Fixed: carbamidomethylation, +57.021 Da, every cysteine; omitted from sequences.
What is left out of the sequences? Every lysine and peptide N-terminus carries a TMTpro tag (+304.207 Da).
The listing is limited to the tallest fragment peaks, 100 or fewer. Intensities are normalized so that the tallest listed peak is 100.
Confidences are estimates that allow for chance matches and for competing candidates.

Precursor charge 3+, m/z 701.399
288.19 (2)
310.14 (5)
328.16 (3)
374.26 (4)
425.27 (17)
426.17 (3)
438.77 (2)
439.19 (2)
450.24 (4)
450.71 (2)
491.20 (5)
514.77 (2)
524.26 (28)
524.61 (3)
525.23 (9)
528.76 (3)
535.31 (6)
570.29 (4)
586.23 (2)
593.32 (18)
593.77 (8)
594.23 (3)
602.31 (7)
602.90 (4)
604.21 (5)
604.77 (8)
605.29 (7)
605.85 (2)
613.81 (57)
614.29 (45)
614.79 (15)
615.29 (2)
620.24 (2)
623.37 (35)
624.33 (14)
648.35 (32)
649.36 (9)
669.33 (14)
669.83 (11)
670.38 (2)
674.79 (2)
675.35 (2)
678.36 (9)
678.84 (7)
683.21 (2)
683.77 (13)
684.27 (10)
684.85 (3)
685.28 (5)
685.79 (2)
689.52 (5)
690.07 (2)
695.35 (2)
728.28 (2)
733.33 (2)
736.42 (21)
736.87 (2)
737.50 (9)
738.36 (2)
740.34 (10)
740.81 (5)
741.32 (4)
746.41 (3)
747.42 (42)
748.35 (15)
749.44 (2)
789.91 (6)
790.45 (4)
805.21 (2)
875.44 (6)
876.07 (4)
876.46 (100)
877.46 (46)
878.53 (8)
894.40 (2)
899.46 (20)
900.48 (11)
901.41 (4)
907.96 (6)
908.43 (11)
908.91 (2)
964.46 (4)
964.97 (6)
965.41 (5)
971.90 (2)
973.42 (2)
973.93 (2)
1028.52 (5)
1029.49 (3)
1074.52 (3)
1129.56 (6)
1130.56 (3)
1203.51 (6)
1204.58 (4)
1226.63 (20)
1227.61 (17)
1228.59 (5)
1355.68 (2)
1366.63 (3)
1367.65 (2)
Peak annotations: 288.19 = y(2) +LR, 425.27 = y(3) +H, 524.26 = y(4) +V, 623.37 = y(5) +V, 736.42 = y(6) +L, 899.46 = y(7) +Y, 450.24 = y(7)++, 1028.52 = y(8) +E, 514.77 = y(8)++, 1129.56 = y(9) +T, 1226.63 = y(10) +P, 613.81 = y(10)++, 1355.68 = y(11) +E, 678.36 = y(11)++, 535.31 = b(2) +TE, 648.35 = b(3) +L, 747.42 = b(4) +V, 876.46 = b(5) +E, 973.42 = b(6) +P, 1074.52 = b(7) +T, 1203.51 = b(8) +E, 602.31 = b(8)++, 1366.63 = b(9) +Y, 683.77 = b(9)++, 740.34 = b(10)++ +L, 789.91 = b(11)++ +V, 908.43 = b(13)++ +VH, 964.46 = b(14)++ +L, 669.33 = y(11)-H2O++, 593.32 = b(8)-H2O++, 426.17 = y(3) iso1, 624.33 = y(5) iso1, 649.36 = b(3) iso1, 748.35 = b(4) iso1, 877.46 = b(5) iso1, 900.48 = y(7) iso1, 1029.49 = y(8) iso1, 1130.56 = y(9) iso1, 1204.58 = b(8) iso1, 1227.61 = y(10) iso1, 1367.65 = b(9) iso1
Peptide: TELVEPTEYLVVHLR (0.99)
Modified residues: only the fixed ones
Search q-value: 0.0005
Species: Macaca mulatta

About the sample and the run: Biological source: Macaca mulatta. Sample details: run type: fraction series; material: seminal fluid; mixed conditions: pre-THC, moderate THC, heavy THC and post-discontinuation samples plus pooled reference. The peptides come from proteins digested with trypsin. Source instrument: Orbitrap Fusion. MS2 resolution: low (0.5 m/z tolerance).